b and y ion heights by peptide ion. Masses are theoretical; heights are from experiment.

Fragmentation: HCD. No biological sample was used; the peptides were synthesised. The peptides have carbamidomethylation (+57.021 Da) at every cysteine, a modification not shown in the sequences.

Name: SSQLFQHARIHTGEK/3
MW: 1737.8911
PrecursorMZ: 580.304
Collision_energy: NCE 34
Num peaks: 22
147.113 410 y1
175.071 250 b2
276.155 30 y2
303.130 140 b3
333.177 190 y3
416.214 120 b4
434.225 300 y4
456.257 90 y8++
524.786 390 y9++
563.282 40 b5
571.283 210 y5
588.815 290 y10++
653.344 190 b11++
662.349 989 y11++
684.367 30 y6
718.891 999 y12++
782.921 290 y13++
826.437 80 y14++
840.469 50 y7
911.506 140 y8
1048.565 170 y9
1176.623 50 y10

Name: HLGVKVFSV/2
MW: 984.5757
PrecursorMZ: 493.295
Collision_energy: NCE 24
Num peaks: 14
118.086 140 y1
205.118 310 y2
251.150 789 b2
317.705 30 b6++
352.187 80 y3
391.240 250 b7++
407.240 90 b4
434.756 160 b8++
535.335 70 b5
579.350 60 y5
634.404 130 b6
735.440 999 y7
781.472 170 b7
848.524 400 y8

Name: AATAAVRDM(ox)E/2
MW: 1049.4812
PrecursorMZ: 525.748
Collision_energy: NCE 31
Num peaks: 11
143.081 270 b2
148.060 599 y1
244.129 260 b3
315.166 100 b4
386.203 90 b5
454.711 130 y8++
566.224 260 y4
665.292 420 y5
736.329 999 y6
807.367 509 y7
908.414 290 y8

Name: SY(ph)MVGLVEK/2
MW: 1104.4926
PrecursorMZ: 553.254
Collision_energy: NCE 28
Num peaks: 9
147.113 769 y1
331.069 999 b2
375.224 160 y3
462.109 549 b3
509.738 90 y8++
545.329 869 y5
644.398 450 y6
775.438 699 y7
1018.468 140 y8

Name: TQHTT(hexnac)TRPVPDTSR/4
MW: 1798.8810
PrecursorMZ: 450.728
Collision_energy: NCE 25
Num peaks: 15
175.119 80 y1
230.114 999 b2
288.143 100 y5++
363.199 490 y3
367.172 490 b3
444.897 170 y10+++
468.220 80 b4
478.226 70 y4
513.586 30 b12+++
514.778 140 y9++
515.252 629 b7++
575.278 290 y5
613.312 40 b9++
666.841 30 y10++
771.400 200 y7